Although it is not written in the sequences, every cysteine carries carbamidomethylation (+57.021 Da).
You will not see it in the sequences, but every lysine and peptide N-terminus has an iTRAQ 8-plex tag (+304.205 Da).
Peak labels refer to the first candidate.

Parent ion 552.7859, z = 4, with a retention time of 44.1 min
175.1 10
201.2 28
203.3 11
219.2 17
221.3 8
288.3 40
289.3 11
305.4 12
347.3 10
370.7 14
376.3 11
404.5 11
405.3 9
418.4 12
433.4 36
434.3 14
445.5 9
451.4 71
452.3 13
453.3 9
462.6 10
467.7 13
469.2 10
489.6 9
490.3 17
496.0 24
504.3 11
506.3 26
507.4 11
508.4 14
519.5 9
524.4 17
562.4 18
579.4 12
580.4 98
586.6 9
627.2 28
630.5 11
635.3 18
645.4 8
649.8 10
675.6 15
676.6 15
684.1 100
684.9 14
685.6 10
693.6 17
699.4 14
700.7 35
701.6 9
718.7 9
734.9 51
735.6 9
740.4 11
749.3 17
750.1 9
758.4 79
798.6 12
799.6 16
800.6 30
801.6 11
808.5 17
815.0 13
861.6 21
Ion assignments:
- y1+, 451.4
- y3+, 740.4
- y9++, 700.7
- y10++, 758.4
- b1+, 433.4
- b4+, 808.5
- b9++, 699.4
- b10++, 734.9
- y2-H2O+ or b2-H2O+, 562.4
- y2+ or b2+, 580.4
- y11++ or b11++, 815.0
- y1+ isotope, 452.3
Candidates, best first: {"QFLDFGRDNACEK": "99%"}
Formula: C82[13C]14H150N26[15N]2O29S
Theoretical neutral mass: 2207.1255 Da
Precursor mass error: -5.0 ppm
Share of listed intensity explained: 36%
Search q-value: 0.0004
Protein match: Protein-serine/threonine kinase (Pdk3, A6IPZ9)
Neutral mass: 2207.114 Da
Residues whose order the peaks leave open: F2-L3, F5-N9, C11-E12

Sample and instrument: Species sampled: Rattus rattus. Sample conditions: material: INS-1E insulinoma cells; strain: INS-1E. Proteolysis was carried out with trypsin. Which instrument and fragmentation? LTQ Orbitrap Velos and CID. The fragment scans are low resolution (about ±0.5 m/z).